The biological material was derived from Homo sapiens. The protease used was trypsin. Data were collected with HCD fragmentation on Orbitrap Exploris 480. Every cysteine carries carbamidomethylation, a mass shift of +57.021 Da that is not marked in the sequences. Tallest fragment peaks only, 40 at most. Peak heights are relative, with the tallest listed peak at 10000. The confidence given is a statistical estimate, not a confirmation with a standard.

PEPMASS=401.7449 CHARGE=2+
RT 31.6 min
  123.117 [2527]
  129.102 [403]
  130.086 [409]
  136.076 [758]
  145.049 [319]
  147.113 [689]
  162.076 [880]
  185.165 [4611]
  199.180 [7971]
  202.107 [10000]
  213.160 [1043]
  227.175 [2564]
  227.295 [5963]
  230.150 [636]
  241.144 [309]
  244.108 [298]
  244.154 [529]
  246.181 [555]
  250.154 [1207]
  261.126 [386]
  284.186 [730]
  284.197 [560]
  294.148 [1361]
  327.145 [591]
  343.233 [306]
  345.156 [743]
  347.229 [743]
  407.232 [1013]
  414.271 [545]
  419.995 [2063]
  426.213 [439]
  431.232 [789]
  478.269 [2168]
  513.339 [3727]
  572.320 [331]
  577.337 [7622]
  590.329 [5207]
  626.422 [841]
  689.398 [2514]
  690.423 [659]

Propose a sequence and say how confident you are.
IVGWTVK
Est. probability: 0.99

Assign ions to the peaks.
129.102  y1-H2O
130.086  y1-NH3
147.113  y1
185.165  a2
213.160  b2
246.181  y2
327.145  internal GWT-H2O
345.156  internal GWT
347.229  y3
572.320  y5-H2O
590.329  y5
689.398  y6

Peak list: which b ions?
b2.

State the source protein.
Apolipoprotein B-100 (APOB, P04114), residues 4393 to 4399.

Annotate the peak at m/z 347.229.
The m/z 347.229 peak is y3, meaning the last 3 residues (TVK), charge 1+.